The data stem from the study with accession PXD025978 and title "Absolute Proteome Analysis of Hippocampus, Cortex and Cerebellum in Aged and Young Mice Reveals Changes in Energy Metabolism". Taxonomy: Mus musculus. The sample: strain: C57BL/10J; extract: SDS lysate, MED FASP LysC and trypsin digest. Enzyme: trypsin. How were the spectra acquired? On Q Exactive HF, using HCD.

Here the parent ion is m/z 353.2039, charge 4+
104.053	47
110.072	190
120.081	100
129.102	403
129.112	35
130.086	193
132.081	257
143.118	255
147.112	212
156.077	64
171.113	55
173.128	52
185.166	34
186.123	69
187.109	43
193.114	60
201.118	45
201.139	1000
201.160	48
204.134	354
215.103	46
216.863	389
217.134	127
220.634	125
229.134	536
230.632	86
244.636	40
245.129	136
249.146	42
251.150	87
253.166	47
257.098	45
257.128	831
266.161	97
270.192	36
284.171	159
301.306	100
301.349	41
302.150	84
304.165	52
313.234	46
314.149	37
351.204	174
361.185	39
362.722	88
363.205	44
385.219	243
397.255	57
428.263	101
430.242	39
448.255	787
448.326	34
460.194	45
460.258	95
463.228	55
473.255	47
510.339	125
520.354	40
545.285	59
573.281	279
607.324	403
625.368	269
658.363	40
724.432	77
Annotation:
147.112: y1
284.171: y2
397.255: y3
510.339: y4
625.368: y5
724.432: y6
362.722: y6++
270.192: b2
385.219: b3
193.114: b3++
573.281: b5
129.102: y1-H2O
130.086: y1-NH3
266.161: y2-H2O
253.166: b2-NH3
545.285: a5
460.194: int. RDMG
104.053: imm M
110.072: imm H
129.112: imm R
Possible sequences: {"LRDMGIVDILHK": 0.99}
Modified residues: none; Molecular formula: C62H108N18O17S; Bonds covered: 9 of 11; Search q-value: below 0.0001; Source protein: Armadillo repeat-containing protein 8 (Armc8, Q9DBR3); Residues: 640-651; Species: Mus musculus; Neutral mass: 1408.786 Da